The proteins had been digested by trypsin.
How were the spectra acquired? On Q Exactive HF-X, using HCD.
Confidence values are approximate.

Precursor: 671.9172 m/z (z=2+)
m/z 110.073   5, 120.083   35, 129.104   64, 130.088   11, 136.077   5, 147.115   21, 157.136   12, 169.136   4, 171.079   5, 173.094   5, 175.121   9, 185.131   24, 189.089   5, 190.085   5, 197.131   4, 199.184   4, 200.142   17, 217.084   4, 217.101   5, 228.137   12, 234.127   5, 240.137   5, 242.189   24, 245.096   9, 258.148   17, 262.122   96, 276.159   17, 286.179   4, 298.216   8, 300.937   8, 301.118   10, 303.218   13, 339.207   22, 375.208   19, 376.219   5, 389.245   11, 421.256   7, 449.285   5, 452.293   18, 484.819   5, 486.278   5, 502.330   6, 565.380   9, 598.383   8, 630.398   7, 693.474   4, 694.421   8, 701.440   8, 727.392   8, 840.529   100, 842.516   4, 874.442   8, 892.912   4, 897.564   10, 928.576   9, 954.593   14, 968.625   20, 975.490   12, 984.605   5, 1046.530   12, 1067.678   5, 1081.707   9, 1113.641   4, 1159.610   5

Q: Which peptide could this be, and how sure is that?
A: FNLKPLQIIEK 0.99

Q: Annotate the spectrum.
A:
  147.12 y1 +K
  276.16 y2 +E
  389.25 y3 +I
  502.33 y4 +I
  840.53 y7 +PLQ
  968.63 y8 +K
  484.82 y8++
  1081.71 y9 +L
  598.38 y10++ +N
  262.12 b2 +FN
  375.21 b3 +L
  421.26 b7++
  954.59 b8 +I
  1067.68 b9 +I
  129.10 y1-H2O
  130.09 y1-NH3
  258.15 y2-H2O
  245.10 b2-NH3
  486.28 b4-NH3
  234.13 a2
  200.14 int NL-CO
  228.14 int NL
  242.19 int LK
  339.21 int PLQ
  452.29 int PLQI
  565.38 int PLQII
  694.42 int PLQIIE
  120.08 immonium F
Likely also present: IALATFSTYTQK (2+), giving b2 185.13, b3 298.22, y7 874.44, y8 975.49, y9 1046.53, y10 1159.61